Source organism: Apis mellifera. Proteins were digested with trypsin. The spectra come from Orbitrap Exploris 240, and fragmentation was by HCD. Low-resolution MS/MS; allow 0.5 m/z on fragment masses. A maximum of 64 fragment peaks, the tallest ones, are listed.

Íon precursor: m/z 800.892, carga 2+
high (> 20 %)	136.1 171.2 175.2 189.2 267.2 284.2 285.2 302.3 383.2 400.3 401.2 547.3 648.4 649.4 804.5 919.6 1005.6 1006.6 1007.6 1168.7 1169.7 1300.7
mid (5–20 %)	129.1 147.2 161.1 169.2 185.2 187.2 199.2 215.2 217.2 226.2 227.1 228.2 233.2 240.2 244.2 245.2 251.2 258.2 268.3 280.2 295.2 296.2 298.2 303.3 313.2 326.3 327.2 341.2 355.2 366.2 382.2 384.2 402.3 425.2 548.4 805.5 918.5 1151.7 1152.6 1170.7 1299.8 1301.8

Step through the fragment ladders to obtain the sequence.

Precursor neutral mass is 1599.769 Da (m/z 800.892, charge state 2+).

From the C-terminus, the y series, with water plus one proton (19.018) as its origin:
y1 175.2: +156.2 = R
y2 303.3: +128.1 = K/Q
y3 400.3: +97.0 = P
y4 547.3: +147.0 = F
y5 648.4: +101.1 = T
y? 804.5: +156.1 = possibly R, or G + V
y? 918.5: +114.0 = N
y? 1005.6: +87.1 = S
y? 1168.7: +163.1 = Y
y? 1299.8: +131.1 = M
MH+ - last y ion: 301.0 = possibly D + W

With a proton (1.007) as the starting point, the b ladder from the N-terminus reads:
b2 189.2: +188.2 = possibly G + M, or S + T
b3 302.3: +113.1 = L/I

Combined: <188.2>LMYSN<156.1>TFP(K/Q)R. These steps give only the mass of each gap. I and L are not distinguished.

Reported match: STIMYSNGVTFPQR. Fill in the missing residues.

The gap of 188.2 is ST, calculated 188.080.
The gap of 156.1 is GV, calculated 156.090.
Peptide mass: 1599.772 Da (calculated).

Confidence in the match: 99%
Peaks accounted for: 175.2 -> y1 | 303.3 -> y2 | 400.3 -> y3 | 547.3 -> y4 | 648.4 -> y5 | 804.5 -> y7 | 918.5 -> y8 | 1005.6 -> y9 | 1168.7 -> y10 | 1299.8 -> y11 | 189.2 -> b2 | 302.3 -> b3 | 382.2 -> y3-H2O | 383.2 -> y3-NH3 | 171.2 -> b2-H2O | 284.2 -> b3-H2O | 161.1 -> a2 | 136.1 -> imm Y | 384.2 -> y3-NH3 iso1